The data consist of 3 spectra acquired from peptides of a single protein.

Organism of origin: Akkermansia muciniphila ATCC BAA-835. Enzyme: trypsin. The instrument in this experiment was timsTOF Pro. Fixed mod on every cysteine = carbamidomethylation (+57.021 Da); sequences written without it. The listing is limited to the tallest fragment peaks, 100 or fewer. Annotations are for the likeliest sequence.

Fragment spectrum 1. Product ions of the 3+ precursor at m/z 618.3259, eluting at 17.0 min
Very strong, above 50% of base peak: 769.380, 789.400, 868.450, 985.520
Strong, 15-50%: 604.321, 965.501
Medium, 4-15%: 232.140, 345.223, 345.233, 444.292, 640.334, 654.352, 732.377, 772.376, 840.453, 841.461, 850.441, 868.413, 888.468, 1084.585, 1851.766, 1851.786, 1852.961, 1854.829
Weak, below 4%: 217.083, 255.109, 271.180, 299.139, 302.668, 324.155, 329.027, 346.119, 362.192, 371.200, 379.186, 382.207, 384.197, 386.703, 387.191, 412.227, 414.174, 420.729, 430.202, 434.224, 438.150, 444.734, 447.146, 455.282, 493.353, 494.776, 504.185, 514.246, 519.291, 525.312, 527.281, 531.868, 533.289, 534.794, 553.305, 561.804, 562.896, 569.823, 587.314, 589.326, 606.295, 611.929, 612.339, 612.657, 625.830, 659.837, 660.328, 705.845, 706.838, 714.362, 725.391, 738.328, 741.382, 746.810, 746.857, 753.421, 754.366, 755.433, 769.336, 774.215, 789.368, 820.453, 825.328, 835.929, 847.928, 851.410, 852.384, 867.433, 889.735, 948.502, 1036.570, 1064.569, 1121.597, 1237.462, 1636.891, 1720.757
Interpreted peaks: 217.08: b2, 232.14: y2, 345.22: y3, 346.12: int(GQC), 382.21: int(PVGQ), 412.23: int(TGRP), 430.20: b4, 444.29: y4, 444.73: y8^2, 604.32: y5, 640.33: b6, 732.38: y6, 741.38: a7, 769.38: b7, 772.38: y7-17, 789.40: y7, 840.45: a8, 850.44: b8-18, 868.45: b8, 888.47: y8, 965.50: b9, 985.52: y9, 1036.57: a10, 1064.57: b10, 1084.59: y10, 1121.60: b11, 1636.89: y15, 1852.96: prec
Possible identities:
1. DTGRPIEVPVGQCVLGR [99%]

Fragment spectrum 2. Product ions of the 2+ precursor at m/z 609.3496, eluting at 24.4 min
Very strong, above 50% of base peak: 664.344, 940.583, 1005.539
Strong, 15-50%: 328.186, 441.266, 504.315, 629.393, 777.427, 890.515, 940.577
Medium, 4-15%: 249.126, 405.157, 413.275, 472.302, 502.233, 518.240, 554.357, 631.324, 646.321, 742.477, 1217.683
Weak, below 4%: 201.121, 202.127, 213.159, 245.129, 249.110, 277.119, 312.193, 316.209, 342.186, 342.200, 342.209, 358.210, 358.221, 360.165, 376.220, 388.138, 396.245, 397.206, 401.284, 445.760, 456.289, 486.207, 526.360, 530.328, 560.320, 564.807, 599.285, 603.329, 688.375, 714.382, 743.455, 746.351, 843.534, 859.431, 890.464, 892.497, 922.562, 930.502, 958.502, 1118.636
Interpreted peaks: 213.16: b2, 245.13: int(PF), 328.19: b3, 342.20: int(IDL), 358.21: int(PFL), 405.16: int(CPF), 413.28: a4, 441.27: b4, 445.76: y7^2, 502.23: int(DLIC), 504.32: y4, 518.24: int(ICPF), 526.36: a5, 554.36: b5, 664.34: y5, 714.38: b6, 777.43: y6, 890.52: y7, 930.50: a8, 958.50: b8, 1005.54: y8, 1118.64: y9, 1217.68: prec
Possible identities:
1. VIDLICPFLK [99%]
Probable co-eluting peptide: FEPTLVELLR (2+), giving 277.12: b2, 401.28: y3, 530.33: y4, 629.39: y5, 742.48: y6, 940.58: y8

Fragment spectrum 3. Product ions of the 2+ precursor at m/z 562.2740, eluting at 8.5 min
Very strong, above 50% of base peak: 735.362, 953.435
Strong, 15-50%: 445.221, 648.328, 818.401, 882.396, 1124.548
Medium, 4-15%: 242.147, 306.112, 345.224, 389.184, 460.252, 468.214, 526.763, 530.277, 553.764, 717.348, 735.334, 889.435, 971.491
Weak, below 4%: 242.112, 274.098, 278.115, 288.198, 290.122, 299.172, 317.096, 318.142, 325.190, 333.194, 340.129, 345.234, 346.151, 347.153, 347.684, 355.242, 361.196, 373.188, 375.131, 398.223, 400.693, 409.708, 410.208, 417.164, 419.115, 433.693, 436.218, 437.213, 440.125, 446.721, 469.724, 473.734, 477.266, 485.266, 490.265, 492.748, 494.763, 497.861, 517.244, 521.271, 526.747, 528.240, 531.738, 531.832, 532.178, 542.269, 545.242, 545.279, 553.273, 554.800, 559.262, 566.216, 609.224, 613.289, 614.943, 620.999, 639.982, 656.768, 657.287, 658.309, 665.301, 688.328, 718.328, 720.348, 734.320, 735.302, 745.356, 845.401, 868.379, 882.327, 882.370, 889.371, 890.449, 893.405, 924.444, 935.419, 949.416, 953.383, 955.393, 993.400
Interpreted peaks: 242.15: b3, 288.20: y2, 306.11: int(AM(ox)S), 345.22: y3, 389.18: b4, 460.25: y4, 468.21: y9-18^2, 526.76: y10^2, 530.28: prec-64^2, 545.24: b6-18, 553.27: prec-18^2, 553.76: prec-17^2, 648.33: y6, 717.35: y7-18, 718.33: y7-17, 735.36: y7, 818.40: y8-64, 882.40: y8, 889.44: y9-64, 935.42: y9-18, 949.42: b10, 953.44: y9
Possible identities:
1. AVAM(ox)SSTDGLR [99%]

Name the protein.
ATP synthase subunit beta (atpD, B2UNX4).

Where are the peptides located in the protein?
AVAMSSTDGLR (61-71), DTGRPIEVPVGQCVLGR (78-94), VIDLICPFLK (140-149).

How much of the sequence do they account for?
8% of the protein: 38 of 473 residues.